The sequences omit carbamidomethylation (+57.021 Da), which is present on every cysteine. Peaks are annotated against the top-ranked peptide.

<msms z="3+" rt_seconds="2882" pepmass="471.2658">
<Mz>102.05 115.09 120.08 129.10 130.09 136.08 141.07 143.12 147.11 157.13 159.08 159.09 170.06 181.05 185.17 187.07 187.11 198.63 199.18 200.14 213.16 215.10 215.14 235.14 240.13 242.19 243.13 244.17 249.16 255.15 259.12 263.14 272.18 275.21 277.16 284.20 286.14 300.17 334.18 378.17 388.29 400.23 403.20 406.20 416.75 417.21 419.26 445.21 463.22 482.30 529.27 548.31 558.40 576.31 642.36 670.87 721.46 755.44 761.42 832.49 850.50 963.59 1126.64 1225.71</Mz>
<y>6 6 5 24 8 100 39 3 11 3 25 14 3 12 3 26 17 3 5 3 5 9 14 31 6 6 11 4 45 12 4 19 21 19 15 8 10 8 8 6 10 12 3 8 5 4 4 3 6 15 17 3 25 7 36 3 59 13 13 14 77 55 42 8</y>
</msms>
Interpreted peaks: 129.10 y1-H2O+ | 130.09 y1-NH3+ | 136.08 Imm-Y | 147.11 y1+ | 159.08 a2+ | 187.07 b2+ | 187.11 internal-DV-CO | 215.10 internal-DV | 215.14 internal-LE-CO | 235.14 internal-VY-CO | 242.19 internal-IK | 243.13 internal-LE | 249.16 internal-YL-CO | 263.14 internal-VY | 275.21 y2+ | 277.16 internal-YL | 284.20 internal-GLI | 286.14 b3+ | 334.18 internal-YGL | 378.17 internal-DVY | 388.29 y3+ | 406.20 internal-YLE | 416.75 y7-H2O++ | 463.22 internal-LEYG | 482.30 y8++ | 558.40 y5+ | 670.87 y11++ | 721.46 y6+ | 832.49 y7-H2O+ | 850.50 y7+ | 963.59 y8+ | 1126.64 y9+ | 1225.71 y10+
Candidate peptides:
- ADVYLEYGLIKK	99%
Modified residues: none; Backbone bonds with an ion: 10 of 11; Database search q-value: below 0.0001; From protein: Amidohydrolase-related domain-containing protein (SMACR_09539, A0A8S9A0V4); Taxon: Sordaria macrospora; Order taken from the database: G8-L9

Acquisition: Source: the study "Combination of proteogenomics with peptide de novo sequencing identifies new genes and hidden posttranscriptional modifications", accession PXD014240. Sample: Sordaria macrospora. Sample details: strain: R19027 (wild type); genotype: wild type; genome: PRJNA391581; material: mycelium; time: 7 days; medium: BMM liquid medium; method: trypsin digestion, pH 8. The peptides result from digestion with trypsin.